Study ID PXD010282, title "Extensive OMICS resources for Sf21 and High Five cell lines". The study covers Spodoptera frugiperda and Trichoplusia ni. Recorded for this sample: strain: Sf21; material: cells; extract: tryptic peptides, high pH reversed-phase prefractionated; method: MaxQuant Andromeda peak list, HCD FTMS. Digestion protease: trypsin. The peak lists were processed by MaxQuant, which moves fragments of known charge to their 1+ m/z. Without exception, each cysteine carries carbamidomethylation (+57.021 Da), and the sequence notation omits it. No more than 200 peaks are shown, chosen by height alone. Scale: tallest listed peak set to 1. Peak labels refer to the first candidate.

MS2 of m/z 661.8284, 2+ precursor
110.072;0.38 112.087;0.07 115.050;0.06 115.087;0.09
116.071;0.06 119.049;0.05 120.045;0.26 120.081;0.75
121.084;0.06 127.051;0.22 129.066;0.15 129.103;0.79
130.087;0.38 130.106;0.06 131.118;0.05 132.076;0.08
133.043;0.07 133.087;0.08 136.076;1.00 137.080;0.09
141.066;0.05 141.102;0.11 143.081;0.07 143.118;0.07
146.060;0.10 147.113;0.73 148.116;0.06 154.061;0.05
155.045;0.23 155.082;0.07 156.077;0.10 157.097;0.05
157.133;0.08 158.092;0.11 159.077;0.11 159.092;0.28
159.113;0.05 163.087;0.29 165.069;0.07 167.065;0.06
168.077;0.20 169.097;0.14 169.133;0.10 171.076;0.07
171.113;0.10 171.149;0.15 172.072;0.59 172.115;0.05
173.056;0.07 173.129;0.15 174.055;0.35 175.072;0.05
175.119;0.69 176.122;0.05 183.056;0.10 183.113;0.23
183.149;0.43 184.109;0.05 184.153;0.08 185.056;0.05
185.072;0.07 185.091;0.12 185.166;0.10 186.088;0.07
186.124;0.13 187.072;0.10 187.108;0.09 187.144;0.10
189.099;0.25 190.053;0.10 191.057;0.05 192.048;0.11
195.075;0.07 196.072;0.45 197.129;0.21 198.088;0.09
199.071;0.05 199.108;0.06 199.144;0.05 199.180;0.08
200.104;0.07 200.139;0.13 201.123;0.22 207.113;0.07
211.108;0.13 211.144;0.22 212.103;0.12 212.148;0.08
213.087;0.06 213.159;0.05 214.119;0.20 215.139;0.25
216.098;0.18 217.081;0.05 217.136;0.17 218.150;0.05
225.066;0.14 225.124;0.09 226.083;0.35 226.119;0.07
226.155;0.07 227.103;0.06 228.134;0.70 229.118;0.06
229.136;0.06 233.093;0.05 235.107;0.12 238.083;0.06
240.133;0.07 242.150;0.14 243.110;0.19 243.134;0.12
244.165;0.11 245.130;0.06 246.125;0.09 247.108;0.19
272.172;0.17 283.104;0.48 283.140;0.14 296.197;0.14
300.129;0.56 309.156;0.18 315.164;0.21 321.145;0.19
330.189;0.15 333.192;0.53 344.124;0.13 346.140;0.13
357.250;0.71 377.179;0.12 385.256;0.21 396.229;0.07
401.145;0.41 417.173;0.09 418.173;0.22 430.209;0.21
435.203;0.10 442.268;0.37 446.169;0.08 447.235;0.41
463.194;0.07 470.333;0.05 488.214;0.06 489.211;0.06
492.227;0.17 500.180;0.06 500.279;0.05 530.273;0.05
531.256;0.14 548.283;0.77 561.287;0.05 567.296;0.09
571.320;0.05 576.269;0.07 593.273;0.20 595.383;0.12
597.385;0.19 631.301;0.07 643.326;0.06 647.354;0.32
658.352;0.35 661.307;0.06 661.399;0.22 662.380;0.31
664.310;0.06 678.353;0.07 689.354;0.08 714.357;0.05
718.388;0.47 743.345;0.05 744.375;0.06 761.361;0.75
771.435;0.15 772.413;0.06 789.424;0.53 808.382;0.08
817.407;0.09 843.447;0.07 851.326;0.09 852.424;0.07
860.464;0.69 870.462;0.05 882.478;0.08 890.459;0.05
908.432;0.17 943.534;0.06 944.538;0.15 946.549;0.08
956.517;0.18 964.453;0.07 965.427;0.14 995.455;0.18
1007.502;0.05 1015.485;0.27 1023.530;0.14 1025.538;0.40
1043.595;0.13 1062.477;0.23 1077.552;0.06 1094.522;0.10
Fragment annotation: 129.103 is y_1-H2O, 130.087 is y_1-NH3, 130.106 is y_1-H2O iso1, 136.076 is imm(Y), 137.080 is imm(Y) iso1, 147.113 is y_1, 148.116 is y_1 iso1, 154.061 is b_2-H2O, 155.045 is b_2-NH3, 159.092 is imm(W), 172.072 is b_2, 214.119 is internal AAA, 242.150 is internal AAV, 283.104 is b_3-NH3, 300.129 is b_3, 333.192 is y_2, 377.179 is internal YAAA, 430.209 is y_3-NH3, 446.169 is b_4-NH3, 447.235 is y_3, 463.194 is b_4, 530.273 is y_4-H2O, 531.256 is y_4-NH3, 548.283 is y_4, 567.296 is y_10-H2O²⁺, 647.354 is y_5, 718.388 is y_6, 789.424 is y_7, 860.464 is y_8, 1023.530 is y_9
Peptide: GNQYAAAVTNWK [firm, 99%]
Formula: C59H87N17O18 | Calculated monoisotopic mass: 1321.6415 Da | Mass error: +0.6 ppm | Matched intensity: 30% | Bonds covered: 10 of 11 | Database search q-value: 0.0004 | Observed mass: 1321.642 Da